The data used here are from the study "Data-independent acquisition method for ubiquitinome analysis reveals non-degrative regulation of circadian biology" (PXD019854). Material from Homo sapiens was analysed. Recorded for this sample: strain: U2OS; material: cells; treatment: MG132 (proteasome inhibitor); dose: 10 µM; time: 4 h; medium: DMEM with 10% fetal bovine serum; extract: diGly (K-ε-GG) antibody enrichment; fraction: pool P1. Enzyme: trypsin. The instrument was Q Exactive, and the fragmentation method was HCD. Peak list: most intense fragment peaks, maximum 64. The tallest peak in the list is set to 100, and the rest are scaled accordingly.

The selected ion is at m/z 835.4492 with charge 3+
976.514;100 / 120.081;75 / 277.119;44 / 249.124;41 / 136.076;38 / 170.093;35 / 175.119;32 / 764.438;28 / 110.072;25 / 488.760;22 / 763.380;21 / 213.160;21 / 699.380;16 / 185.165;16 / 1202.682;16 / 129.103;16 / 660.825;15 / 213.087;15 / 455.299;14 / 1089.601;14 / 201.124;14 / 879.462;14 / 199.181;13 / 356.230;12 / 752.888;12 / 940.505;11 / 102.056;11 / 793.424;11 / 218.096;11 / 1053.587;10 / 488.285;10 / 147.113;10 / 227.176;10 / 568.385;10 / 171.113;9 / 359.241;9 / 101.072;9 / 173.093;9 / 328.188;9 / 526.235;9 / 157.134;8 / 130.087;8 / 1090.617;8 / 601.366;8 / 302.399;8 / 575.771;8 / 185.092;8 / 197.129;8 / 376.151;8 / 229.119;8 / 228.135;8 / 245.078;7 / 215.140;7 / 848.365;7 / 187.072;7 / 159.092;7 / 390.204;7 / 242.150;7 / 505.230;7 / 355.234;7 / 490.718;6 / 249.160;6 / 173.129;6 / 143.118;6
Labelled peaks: 175.119 = y1 | 359.241 = y3 | 488.285 = y4 | 601.366 = y5 | 764.438 = y6 | 879.462 = y7 | 976.514 = y8 | 488.760 = y8(2+) | 1089.601 = y9 | 1202.682 = y10 | 277.119 = b2 | 390.204 = b3 | 505.230 = b4 | 848.365 = b7 | 249.124 = a2 | 185.092 = internal PD-28 | 185.165 = internal IV-28 | 199.181 = internal IL-28 | 201.124 = internal LD-28 | 213.087 = internal PD | 213.160 = internal IV | 227.176 = internal IL | 229.119 = internal LD | 245.078 = internal DE | 356.230 = internal K[GG]I | 376.151 = internal PDY | 455.299 = internal VK[GG]I | 568.385 = internal K[GG]IVI | 102.056 = imm. E | 120.081 = imm. F | 136.076 = imm. Y
Best hit: FELDEDVK[GG]IVILPDYLEIAR
Chance of being right: 0.99
Modified residues: a diglycine remnant of ubiquitin on K8
Molecular formula: C115H182N26O36
Theoretical neutral mass: 2503.3210 Da
Precursor mass error: +1.9 ppm
Matched intensity: 64%
Bond coverage: 13 of 19
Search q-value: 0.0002
Protein: Ubiquitin carboxyl-terminal hydrolase 5 (USP5, P45974)
Location: 114-133
Observed mass: 2503.326 Da